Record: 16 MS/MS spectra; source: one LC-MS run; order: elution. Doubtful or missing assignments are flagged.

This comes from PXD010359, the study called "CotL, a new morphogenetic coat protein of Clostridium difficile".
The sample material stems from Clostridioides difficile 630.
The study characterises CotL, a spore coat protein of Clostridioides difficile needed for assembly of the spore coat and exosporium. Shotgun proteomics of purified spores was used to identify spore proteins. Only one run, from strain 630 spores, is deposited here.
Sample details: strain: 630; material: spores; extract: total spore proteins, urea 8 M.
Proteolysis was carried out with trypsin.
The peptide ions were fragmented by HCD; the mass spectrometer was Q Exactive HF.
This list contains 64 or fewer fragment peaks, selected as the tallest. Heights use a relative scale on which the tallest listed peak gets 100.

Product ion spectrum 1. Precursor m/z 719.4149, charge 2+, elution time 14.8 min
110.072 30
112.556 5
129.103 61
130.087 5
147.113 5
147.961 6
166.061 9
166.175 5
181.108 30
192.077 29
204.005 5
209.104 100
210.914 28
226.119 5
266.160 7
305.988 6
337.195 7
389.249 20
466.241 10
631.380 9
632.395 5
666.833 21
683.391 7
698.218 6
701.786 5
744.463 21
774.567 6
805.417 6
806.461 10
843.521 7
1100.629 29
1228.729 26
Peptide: AHKEQVIIENKK picked at isotope +1
Certainty: high, 99%
Fragment matches:
imm. H	110.072
y1-H2O	129.103
y1-NH3	130.087
y1	147.113
a2	181.108
b2	209.104
int(HK)	266.160
b3	337.195
y3	389.249
b4	466.241
y5	631.380
y11++	683.391
y6	744.463
b7	806.461
y7	843.521
y9	1100.629
y10	1228.729

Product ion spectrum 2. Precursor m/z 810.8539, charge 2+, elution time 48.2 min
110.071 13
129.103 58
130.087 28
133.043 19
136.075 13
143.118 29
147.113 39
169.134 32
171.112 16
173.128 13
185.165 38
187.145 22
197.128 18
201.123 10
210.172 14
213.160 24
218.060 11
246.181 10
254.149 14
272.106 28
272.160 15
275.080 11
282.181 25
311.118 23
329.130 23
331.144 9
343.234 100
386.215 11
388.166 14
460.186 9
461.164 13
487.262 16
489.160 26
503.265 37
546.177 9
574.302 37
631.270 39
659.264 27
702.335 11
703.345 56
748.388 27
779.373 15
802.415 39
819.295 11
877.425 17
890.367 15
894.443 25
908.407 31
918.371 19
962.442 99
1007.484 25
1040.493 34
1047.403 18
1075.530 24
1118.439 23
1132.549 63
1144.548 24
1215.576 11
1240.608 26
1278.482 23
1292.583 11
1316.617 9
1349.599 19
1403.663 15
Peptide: C[Pyro-carbamidomethyl]KGC[Carbamidomethyl]GLC[Carbamidomethyl]VEAC[Carbamidomethyl]PVK
Certainty: medium, 75%
Fragment matches:
y1-H2O	129.103
y1-NH3	130.087
imm. C(cam)	133.043
int(GL-CO)	143.118
y1	147.113
int(PV-CO)	169.134
int(GL)	171.112
int(PV)	197.128
int(GC[Carbamidomethyl])	218.060
y2	246.181
b2	272.106
int(GC[Carbamidomethyl]G)	275.080
b3-H2O	311.118
b3	329.130
int(C[Carbamidomethyl]GL)	331.144
y3	343.234
int(GC[Carbamidomethyl]GL)	388.166
int(C[Carbamidomethyl]VEA)	460.186
a4	461.164
b4	489.160
y4	503.265
b5	546.177
y5	574.302
a6	631.270
b6	659.264
y6	703.345
y7	802.415
b7	819.295
a8	890.367
b8	918.371
y8	962.442
b9	1047.403
y9	1075.530
b10	1118.439
y10	1132.549
b11	1278.482
y11	1292.583
y12	1349.599

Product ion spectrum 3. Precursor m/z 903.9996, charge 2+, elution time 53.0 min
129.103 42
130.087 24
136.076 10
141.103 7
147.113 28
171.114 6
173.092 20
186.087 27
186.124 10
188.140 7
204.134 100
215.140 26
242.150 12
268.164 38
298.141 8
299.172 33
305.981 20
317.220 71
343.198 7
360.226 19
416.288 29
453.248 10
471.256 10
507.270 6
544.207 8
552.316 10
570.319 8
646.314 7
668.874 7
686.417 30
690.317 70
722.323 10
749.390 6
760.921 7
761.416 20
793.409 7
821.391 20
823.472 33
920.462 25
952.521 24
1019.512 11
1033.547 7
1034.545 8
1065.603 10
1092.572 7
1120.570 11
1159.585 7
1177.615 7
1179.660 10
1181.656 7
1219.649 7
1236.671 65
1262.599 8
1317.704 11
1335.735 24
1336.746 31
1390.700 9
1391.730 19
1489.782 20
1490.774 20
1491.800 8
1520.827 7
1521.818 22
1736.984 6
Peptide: ATIGQVGNIEHGNVVIGK picked at isotope +1
Certainty: high, 99%
Fragment matches:
y1-H2O	129.103
y1-NH3	130.087
y1	147.113
int(IG)	171.114
b2	173.092
int(GQ)	186.087
y2-H2O	186.124
y2	204.134
int(TI)	215.140
b3-H2O	268.164
int(IGQ)	299.172
y3	317.220
b4	343.198
y4	416.288
b5-H2O	453.248
b5	471.256
b6-H2O	552.316
b6	570.319
b13++	646.314
y7	686.417
y15++	760.921
y15++ 13C	761.416
b16-NH3++	793.409
y8	823.472
y9	952.521
y10	1065.603
b11	1120.570
b12-H2O	1159.585
b12	1177.615
y11	1179.660
y12-NH3	1219.649
y12	1236.671
y13-H2O	1317.704
y13	1335.735
y13 13C	1336.746
b14	1390.700
b15	1489.782
b15 13C	1490.774
y15	1520.827
y15 13C	1521.818

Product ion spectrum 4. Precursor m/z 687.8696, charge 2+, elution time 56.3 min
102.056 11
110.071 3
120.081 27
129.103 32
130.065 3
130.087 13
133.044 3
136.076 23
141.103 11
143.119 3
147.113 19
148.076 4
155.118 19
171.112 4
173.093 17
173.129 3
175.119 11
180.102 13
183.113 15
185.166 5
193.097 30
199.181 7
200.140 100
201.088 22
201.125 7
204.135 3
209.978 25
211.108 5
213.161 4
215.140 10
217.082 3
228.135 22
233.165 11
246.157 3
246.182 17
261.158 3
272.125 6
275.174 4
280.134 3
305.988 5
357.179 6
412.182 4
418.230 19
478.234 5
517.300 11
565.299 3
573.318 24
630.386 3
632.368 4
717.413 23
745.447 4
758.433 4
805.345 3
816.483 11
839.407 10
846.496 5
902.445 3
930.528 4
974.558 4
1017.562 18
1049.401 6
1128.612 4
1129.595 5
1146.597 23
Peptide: NIESNVSLVGDVK picked at isotope +1
Certainty: high, 99%
Fragment matches:
imm. E	102.056
y1-H2O	129.103
y1-NH3	130.087
y1	147.113
int(SL-CO)	173.129
int(SL-H2O)	183.113
int(LV-CO)	185.166
a2	200.140
int(SL)	201.125
b2-NH3	211.108
int(LV)	213.161
int(ES)	217.082
b2	228.135
y2	246.182
int(VGD)	272.125
b3	357.179
y4	418.230
y5	517.300
y6	630.386
y7	717.413
y8	816.483
y9	930.528
y10	1017.562
y11	1146.597

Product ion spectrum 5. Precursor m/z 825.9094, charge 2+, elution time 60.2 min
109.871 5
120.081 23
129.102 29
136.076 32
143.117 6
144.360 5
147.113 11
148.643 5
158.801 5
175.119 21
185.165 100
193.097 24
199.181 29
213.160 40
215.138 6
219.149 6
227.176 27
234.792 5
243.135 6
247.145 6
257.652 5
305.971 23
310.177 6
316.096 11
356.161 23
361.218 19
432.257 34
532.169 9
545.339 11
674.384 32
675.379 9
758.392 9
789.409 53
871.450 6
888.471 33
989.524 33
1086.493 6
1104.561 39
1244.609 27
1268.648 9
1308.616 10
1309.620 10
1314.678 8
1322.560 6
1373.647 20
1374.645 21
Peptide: VIEGM[Oxidation]DTVDEIASVR picked at isotope +1
Certainty: high, 99%
Fragment matches:
y1	175.119
a2	185.165
b2	213.160
int(IE-CO)	215.138
int(IE)	243.135
y3	361.218
y4	432.257
y5	545.339
y6	674.384
y7	789.409
y8-NH3	871.450
y8	888.471
y9	989.524
y10	1104.561
y12-CH4SO	1244.609
y12	1308.616
y12 13C	1309.620
y13-CH4SO	1373.647
y13-CH4SO 13C	1374.645

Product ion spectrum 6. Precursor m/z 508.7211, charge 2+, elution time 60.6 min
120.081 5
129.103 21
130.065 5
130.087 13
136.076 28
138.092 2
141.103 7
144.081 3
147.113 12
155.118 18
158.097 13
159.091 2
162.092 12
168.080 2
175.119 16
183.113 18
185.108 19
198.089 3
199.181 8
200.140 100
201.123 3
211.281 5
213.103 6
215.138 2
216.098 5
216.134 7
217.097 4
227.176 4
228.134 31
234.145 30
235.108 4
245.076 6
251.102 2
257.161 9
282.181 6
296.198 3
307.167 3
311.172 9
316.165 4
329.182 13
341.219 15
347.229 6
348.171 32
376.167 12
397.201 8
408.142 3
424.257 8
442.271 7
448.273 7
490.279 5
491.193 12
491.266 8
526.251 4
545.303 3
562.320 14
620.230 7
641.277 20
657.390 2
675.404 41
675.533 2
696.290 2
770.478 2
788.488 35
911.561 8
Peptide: [Delta:H(2)C(2)]-YWDEYSK
Certainty: fairly high, 90%
Fragment matches:
y1-H2O	129.103
y1-NH3	130.087
imm. Y	136.076
y1	147.113
imm. W	159.091
a1	162.092
y2-H2O	216.134
y2	234.145
a2	348.171
b2	376.167
int(DEY)	408.142
b3	491.193
y4	526.251
b4	620.230
y5	641.277

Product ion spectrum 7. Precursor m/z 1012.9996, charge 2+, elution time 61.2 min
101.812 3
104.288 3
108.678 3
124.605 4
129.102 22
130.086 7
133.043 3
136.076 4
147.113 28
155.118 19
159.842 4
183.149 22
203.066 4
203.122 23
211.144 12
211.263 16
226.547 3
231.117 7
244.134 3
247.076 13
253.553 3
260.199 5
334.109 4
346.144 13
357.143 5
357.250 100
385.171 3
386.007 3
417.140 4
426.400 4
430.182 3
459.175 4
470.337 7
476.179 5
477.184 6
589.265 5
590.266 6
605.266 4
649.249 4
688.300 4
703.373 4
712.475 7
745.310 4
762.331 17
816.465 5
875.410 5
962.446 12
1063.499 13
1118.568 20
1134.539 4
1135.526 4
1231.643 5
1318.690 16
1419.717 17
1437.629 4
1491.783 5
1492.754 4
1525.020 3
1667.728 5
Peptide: VMDSTATSLC[Carbamidomethyl]MDNKIPIK picked at isotope +1
Certainty: high, 99%
Fragment matches:
y1-H2O	129.102
y1-NH3	130.086
imm. C(cam)	133.043
y1	147.113
int(IP-CO)	183.149
int(DS)	203.066
a2	203.122
int(IP)	211.144
b2	231.117
int(MD)	247.076
y2	260.199
int(MDS)	334.109
b3	346.144
y3	357.250
y4	470.337
b6	605.266
b7-H2O	688.300
y6	712.475
y9	1118.568
y10	1231.643
y11	1318.690
y12	1419.717
b15	1667.728

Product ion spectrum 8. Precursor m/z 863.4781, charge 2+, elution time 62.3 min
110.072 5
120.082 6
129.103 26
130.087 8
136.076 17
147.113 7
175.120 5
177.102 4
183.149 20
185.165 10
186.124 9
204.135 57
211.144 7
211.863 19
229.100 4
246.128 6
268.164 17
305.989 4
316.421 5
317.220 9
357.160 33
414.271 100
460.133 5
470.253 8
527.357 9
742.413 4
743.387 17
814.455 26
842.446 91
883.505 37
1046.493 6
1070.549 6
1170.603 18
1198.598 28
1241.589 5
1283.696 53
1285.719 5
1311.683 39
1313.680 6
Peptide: SRLNSNAVPMQLPIGK picked at isotope +1
Certainty: high, 99%
Fragment matches:
y1-H2O	129.103
y1-NH3	130.087
y1	147.113
int(LP-CO)	183.149
y2-H2O	186.124
y2	204.135
int(LP)	211.144
int(PM)	229.100
int(AVP)	268.164
y3	317.220
int(PMQ)	357.160
y4	414.271
b9++	470.253
y5	527.357
b7	743.387
a8	814.455
b8	842.446
y8	883.505
b10	1070.549
a11	1170.603
b11	1198.598
a12	1283.696
b12	1311.683

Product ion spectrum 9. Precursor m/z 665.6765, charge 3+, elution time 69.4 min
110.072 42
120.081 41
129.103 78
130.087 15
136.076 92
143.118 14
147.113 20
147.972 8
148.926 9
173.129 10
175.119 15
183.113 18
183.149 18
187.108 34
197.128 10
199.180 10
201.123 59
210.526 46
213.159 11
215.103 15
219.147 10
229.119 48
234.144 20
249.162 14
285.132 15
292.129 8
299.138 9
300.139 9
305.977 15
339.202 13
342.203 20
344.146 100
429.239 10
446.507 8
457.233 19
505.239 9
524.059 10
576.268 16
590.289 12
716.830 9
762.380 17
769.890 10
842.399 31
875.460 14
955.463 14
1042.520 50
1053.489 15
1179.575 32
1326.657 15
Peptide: IDDIIVFHSLNEN[Deamidated]HISK
Certainty: low, 55%
Not ruled out: IDDIIVFHSLN[Deamidated]ENHISK - low, 40%
Fragment matches, assuming the first:
imm. H	110.072
imm. F	120.081
y1-H2O	129.103
y1-NH3	130.087
y1	147.113
a2	201.123
int(IV)	213.159
b2	229.119
y2	234.144
int(FH)	285.132
int(DII)	342.203
b3	344.146
b4	457.233
y10++	590.289
y13++	769.890
y7	842.399
y9	1042.520
y10	1179.575
y11	1326.657

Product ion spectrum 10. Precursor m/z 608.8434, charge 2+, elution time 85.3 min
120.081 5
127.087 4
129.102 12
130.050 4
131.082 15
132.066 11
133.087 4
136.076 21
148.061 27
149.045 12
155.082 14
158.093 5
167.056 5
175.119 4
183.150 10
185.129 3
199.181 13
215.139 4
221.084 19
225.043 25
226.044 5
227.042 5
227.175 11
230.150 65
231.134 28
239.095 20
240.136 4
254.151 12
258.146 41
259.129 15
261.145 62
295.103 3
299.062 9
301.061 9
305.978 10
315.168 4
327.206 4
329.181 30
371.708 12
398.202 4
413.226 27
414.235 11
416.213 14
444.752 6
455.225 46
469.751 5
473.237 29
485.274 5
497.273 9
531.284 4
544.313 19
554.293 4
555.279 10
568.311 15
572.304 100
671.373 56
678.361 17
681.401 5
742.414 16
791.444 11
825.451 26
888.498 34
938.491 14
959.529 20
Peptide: [Carbamidomethyl]-TVASGVVATIIE
Certainty: medium, 70%
Fragment matches:
y1-H2O	130.050
a1	131.082
y1	148.061
int(II-CO)	199.181
int(TI)	215.139
int(II)	227.175
a2	230.150
b2-H2O	240.136
b2	258.146
y2	261.145
int(VASG)	315.168
b3	329.181
b4-H2O	398.202
b4	416.213
b5-H2O	455.225
b5	473.237
a6	544.313
b6-H2O	554.293
b6	572.304
b7	671.373
b8	742.414
b9-H2O	825.451
y9	888.498
y10	959.529

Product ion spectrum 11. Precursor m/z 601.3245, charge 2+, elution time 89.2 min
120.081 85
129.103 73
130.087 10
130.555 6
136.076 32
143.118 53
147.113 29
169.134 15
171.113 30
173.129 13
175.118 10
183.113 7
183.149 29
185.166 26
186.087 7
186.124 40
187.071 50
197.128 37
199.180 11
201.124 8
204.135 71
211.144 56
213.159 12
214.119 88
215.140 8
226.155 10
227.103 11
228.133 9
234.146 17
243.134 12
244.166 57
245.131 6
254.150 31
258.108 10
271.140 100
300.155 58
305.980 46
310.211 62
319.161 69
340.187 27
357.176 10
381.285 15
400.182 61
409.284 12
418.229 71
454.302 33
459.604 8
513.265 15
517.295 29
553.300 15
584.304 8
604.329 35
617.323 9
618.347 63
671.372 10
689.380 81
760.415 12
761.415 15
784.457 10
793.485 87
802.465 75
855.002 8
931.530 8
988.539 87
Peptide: [Carbamyl]-GIGELATVVDGK
Certainty: fairly high, 90%
Fragment matches:
y1-H2O	129.103
y1-NH3	130.087
int(IG-CO)	143.118
y1	147.113
int(IG)	171.113
int(TV-CO)	173.129
int(TV-H2O)	183.113
a2	186.124
int(GE)	187.071
int(TV)	201.124
y2	204.135
b2	214.119
int(EL-CO)	215.140
int(EL)	243.134
b3	271.140
int(IGE)	300.155
y3	319.161
b4	400.182
y4	418.229
b5	513.265
y5	517.295
b6	584.304
y6	618.347
y7-H2O	671.372
y7	689.380
y8-H2O	784.457
y8	802.465
y10	988.539

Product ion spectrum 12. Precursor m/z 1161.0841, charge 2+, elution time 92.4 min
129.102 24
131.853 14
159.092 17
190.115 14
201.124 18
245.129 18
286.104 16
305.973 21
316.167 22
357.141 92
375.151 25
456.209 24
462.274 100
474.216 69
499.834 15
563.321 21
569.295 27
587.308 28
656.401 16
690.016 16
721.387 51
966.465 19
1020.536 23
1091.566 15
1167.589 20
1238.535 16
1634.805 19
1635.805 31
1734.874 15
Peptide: SESAVLVNDNSIADALSATPFAK picked at isotope +1
Certainty: low, 45%
Not ruled out: SDTAVLVNDNSIADALSATPFAK picked at isotope +1 - very low, 25%; SESAVLVN[Deamidated]DNSIADALSATPFAK - very low, 10%; SESAVLVNDN[Deamidated]SIADALSATPFAK - very low, 5%
Fragment matches, assuming the first:
y1-H2O	129.102
y2-NH3	201.124
int(PF)	245.129
b3-H2O	286.104
int(PFA)	316.167
b4-H2O	357.141
b4	375.151
b5-H2O	456.209
y4	462.274
b5	474.216
y5	563.321
b6-H2O	569.295
b6	587.308
y7	721.387
y10	1020.536
y11	1091.566
y16	1634.805
y16 13C	1635.805

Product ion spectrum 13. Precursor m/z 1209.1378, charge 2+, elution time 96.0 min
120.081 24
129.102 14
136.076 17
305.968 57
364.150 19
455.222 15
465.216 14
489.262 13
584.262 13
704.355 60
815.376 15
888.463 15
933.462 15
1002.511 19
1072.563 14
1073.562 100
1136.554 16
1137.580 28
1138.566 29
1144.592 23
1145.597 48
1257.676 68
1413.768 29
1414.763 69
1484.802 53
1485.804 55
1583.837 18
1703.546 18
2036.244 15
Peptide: GLGSSASC[Carbamidomethyl]IVAGVIAANALSGANLDK picked at isotope +1
Certainty: fairly high, 90%
Fragment matches:
y1-H2O	129.102
b6-H2O	455.222
y4	489.262
y7	704.355
b9-H2O	815.376
y9	888.463
y10	1002.511
y11	1073.562
y12	1144.592
y12 13C	1145.597
y13	1257.676
y15	1413.768
b16	1414.763
y16	1484.802
y16 13C	1485.804

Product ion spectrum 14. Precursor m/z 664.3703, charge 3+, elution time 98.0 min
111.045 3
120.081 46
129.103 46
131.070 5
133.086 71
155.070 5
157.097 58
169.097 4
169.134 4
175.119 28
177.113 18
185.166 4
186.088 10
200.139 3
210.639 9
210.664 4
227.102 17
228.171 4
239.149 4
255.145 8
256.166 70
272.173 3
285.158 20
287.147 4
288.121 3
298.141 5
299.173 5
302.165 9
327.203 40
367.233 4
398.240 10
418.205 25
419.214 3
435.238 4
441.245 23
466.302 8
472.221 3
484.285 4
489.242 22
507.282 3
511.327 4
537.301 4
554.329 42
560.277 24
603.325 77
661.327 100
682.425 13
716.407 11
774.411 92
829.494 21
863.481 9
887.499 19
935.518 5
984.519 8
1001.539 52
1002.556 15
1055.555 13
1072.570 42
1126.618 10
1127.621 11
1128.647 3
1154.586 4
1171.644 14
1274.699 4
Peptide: KGANIVVFPEAFIPAYPR picked at isotope +2
Certainty: high, 99%
Fragment matches:
b3-H2O++	120.081
b2-NH3	169.097
y1	175.119
b3-H2O	239.149
y2-NH3	255.145
y2	272.173
int(PEA)	298.141
int(ANI)	299.173
y5++	302.165
int(NIV)	327.203
int(ANIV)	398.240
y3-NH3	418.205
y3	435.238
b5	484.285
y4-NH3	489.242
y5	603.325
b7	682.425
y6	716.407
b8	829.494
y7	863.481
b11	1126.618
b11 13C	1127.621

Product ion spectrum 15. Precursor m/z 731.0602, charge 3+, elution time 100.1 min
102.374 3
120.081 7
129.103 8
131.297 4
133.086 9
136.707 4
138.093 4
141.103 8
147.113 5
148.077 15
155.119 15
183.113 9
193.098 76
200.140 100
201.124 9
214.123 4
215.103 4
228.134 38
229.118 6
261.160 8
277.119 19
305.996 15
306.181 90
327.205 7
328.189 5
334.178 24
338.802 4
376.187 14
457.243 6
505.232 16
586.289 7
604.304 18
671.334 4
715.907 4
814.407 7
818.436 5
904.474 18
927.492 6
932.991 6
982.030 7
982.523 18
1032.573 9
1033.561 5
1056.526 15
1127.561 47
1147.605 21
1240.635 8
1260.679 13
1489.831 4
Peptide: NLVDIFEVIDKSTLNENVK picked at isotope +1
Certainty: fairly high, 90%
Fragment matches:
imm. F	120.081
y1-H2O	129.103
y1	147.113
a2	200.140
b2	228.134
b3	327.205
int(LVD)	328.189
int(DIF)	376.187
int(DIFE)	505.232
y5-NH3	586.289
b7-NH3	814.407
y14++	818.436
y8	904.474
y17++	982.030
y17++ 13C	982.523
y9	1032.573
y10	1147.605
y11	1260.679

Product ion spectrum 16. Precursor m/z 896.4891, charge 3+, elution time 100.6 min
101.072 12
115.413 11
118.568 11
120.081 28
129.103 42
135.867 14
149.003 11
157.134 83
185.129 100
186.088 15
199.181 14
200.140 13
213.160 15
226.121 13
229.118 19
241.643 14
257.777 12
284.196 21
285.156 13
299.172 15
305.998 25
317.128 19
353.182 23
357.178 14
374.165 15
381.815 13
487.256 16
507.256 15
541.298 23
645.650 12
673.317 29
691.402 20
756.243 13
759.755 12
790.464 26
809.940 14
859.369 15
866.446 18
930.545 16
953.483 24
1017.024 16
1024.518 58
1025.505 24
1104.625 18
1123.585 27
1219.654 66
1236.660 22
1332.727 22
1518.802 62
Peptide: ALVEQLVGQMVGELDTNVVSETVKK picked at isotope +1
Certainty: fairly high, 90%
Fragment matches:
imm. Q	101.072
y1-H2O	129.103
a2	157.134
b2	185.129
int(GQ)	186.088
int(LV)	213.160
int(VE)	229.118
b3	284.196
int(VGQ)	285.156
int(GQM)	317.128
int(VEQ)	357.178
b5	541.298
y6	691.402
y7	790.464
y16-NH3++	866.446
y19++	1017.024
y10	1104.625
y11	1219.654
y12	1332.727
y14	1518.802